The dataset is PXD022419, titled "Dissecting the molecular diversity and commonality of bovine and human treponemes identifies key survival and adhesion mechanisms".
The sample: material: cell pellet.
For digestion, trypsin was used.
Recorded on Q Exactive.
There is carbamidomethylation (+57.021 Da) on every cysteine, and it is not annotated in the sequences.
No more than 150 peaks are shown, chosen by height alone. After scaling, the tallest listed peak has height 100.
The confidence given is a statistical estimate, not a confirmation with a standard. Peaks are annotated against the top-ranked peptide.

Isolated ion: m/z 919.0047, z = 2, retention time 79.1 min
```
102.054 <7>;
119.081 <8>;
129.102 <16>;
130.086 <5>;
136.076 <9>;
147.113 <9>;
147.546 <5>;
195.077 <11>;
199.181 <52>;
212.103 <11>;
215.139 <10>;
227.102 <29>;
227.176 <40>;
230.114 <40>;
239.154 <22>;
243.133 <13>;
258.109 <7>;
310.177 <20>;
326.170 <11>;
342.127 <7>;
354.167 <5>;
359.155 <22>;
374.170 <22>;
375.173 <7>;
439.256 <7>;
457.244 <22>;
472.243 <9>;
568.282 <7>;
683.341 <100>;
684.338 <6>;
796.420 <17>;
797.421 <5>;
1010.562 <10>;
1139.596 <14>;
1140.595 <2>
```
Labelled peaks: immonium E at 102.05 | y_1-H2O at 129.10 | y_1-NH3 at 130.09 | immonium Y at 136.08 | y_1 at 147.11 | a_2 at 199.18 | internal TQ-H2O at 212.10 | internal IT at 215.14 | internal PE at 227.10 | b_2 at 227.18 | internal TQ at 230.11 | internal EL at 243.13 | internal QE at 258.11 | y_2 at 310.18 | internal TQE at 359.16 | internal PEF at 374.17 | internal PEF M+1 at 375.17 | b_4-NH3 at 439.26 | y_3 at 457.24 | internal ITQE at 472.24 | y_4-H2O at 568.28 | y_5 at 683.34 | y_5 M+1 at 684.34 | y_6 at 796.42 | y_6 M+1 at 797.42 | y_8 at 1010.56 | y_9 at 1139.60 | y_9 M+1 at 1140.60
Top hit: LITQELETILPEFYK
Confidence: 0.99
Could also be: none in contention
Elemental formula: C87H137N17O26 | Calculated monoisotopic mass: 1835.9921 Da | Precursor error: +1.5 ppm | Intensity explained: 88% | Source protein: Glycerol-3-phosphate dehydrogenase [NAD(P)+] (gpsA, A0A0B7GXJ9) | Residues: 125-139 | Observed mass: 1835.995 Da